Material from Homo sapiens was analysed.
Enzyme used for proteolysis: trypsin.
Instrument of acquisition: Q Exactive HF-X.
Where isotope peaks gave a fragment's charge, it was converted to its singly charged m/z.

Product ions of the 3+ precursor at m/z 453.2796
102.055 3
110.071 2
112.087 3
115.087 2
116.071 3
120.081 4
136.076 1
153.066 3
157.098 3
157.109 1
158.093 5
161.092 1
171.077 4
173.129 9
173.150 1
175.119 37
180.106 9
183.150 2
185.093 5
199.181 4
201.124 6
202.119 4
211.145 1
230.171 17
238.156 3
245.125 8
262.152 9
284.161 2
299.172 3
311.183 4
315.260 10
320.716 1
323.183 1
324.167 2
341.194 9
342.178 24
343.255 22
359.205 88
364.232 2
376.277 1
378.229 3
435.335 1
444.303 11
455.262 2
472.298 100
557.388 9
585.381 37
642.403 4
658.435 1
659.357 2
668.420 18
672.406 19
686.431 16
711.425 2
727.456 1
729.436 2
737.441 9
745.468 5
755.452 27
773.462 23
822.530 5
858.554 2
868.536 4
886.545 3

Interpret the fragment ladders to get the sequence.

Precursor record: m/z 453.2796 | charge 3+ | neutral mass 1356.817 Da.

y ladder, starting at 19.018 for water plus a proton, read from the C-terminus:
y1 175.119: +156.101 = R
y2 262.152: +87.033 = S
y3 359.205: +97.053 = P
y? 672.406: +313.201 = an open gap
The last y ion falls 685.42 short of MH+, which corresponds to an open gap

The b ladder begins at 1.007 (a proton) and is read from the N-terminus:
b1 343.255: +342.248 = L/I with the terminal +229.16
b2 472.298: +129.043 = E
b3 585.381: +113.083 = L/I
b4 686.431: +101.050 = T
b5 773.462: +87.031 = S
b6 886.545: +113.083 = L/I

b 886.545 plus y 359.205 differs from the neutral mass plus two protons by 113.08 = L/I

Answer: the peptide is (tmt)-IEITSLLPSR, with calculated mass 1356.818 Da. Telling L from I takes more than these masses.

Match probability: 99%
Peak labels: 102.06 is immonium E | 112.09 is immonium R-NH3 | 157.10 is internal PS-CO | 157.11 is y1-H2O | 158.09 is y1-NH3 | 173.13 is internal SL-CO | 175.12 is y1 | 180.11 is y3(2+) | 183.15 is internal LP-CO | 185.09 is internal PS | 201.12 is internal SL | 211.15 is internal LP | 230.17 is cleaved tag | 245.13 is y2-NH3 | 262.15 is y2 | 315.26 is a1 | 341.19 is y3-H2O | 342.18 is y3-NH3 | 343.26 is b1 | 359.21 is y3 | 378.23 is y7-H2O(2+) | 444.30 is a2 | 455.26 is y4-NH3 | 472.30 is b2 | 557.39 is a3 | 585.38 is b3 | 658.44 is a4 | 668.42 is b4-H2O | 672.41 is y6 | 686.43 is b4 | 745.47 is a5 | 755.45 is b5-H2O | 773.46 is b5 | 858.55 is a6 | 868.54 is b6-H2O | 886.55 is b6